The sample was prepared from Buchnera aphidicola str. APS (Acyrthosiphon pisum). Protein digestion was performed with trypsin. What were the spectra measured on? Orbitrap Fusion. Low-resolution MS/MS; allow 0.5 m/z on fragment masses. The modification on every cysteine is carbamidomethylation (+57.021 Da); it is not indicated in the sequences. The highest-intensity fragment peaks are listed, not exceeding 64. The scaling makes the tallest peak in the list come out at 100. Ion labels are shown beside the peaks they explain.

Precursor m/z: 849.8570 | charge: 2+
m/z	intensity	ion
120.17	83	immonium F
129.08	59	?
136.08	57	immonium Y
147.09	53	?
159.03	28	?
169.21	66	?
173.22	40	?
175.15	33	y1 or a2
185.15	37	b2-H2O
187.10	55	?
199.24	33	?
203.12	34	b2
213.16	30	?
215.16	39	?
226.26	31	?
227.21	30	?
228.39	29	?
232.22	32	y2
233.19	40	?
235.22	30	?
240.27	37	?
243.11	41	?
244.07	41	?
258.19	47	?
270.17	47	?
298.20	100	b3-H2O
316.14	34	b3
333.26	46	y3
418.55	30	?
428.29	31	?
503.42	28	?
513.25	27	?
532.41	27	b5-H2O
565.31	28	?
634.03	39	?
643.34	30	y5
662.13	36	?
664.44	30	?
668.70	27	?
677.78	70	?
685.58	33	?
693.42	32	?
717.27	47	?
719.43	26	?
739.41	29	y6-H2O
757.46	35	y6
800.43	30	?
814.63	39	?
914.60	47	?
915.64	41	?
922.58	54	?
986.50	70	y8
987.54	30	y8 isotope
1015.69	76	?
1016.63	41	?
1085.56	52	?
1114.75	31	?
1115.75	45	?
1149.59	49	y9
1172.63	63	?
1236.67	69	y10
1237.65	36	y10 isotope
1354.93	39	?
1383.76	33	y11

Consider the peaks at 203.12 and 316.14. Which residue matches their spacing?
That is a gap of 113.02, so it matches leucine or isoleucine (L/I) (residue mass 113.08).

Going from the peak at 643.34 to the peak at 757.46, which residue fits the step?
The residue matching the gap of 114.12 is asparagine (N), residue mass 114.04.

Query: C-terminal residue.
Arginine, symbol R.

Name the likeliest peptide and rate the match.
  DSIFSYNDNYM(ox)TGR (0.99)

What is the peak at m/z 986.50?
m/z 986.50 is y8: the last 8 residues (NDNYMTGR), charge 1+.

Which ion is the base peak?
The identity of the m/z 298.20 peak is b3-H2O: the first 3 residues (DSI), charge 1+ after loss of water.

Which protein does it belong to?
Porin-like protein BU359 (BU359, P57440), residues 145 to 158.

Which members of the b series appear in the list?
b2 and b3.